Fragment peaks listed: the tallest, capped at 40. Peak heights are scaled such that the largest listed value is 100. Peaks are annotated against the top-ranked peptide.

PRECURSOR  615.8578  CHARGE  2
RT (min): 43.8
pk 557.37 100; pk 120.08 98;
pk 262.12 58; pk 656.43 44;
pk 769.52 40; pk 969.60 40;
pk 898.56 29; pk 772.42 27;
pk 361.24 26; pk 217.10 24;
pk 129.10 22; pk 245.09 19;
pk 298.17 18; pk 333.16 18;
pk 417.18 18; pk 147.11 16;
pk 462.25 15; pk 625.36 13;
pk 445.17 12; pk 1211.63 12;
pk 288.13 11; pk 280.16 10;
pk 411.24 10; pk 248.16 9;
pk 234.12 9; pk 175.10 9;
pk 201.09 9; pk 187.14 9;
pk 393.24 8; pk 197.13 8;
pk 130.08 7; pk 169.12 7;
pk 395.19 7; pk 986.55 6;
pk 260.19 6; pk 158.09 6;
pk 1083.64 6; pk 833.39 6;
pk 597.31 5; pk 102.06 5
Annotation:
102.06  imm E
120.08  imm F
147.11  y1
197.13  int. VP
234.12  a2
245.09  b2-NH3
262.12  b2
333.16  b3
361.24  y3
445.17  b4-NH3
557.37  y5
656.43  y6
769.52  y7
898.56  y8
969.60  y9
1083.64  y10
Best candidate: FNAEIVPVTIK - confident, 99%
PTMs: none
Molecular formula: C58H95N13O16
Backbone bonds with an ion: 8 of 10
Residues the ladder does not order: P7-V8, T9-I10

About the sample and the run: Proteolysis was carried out with trypsin.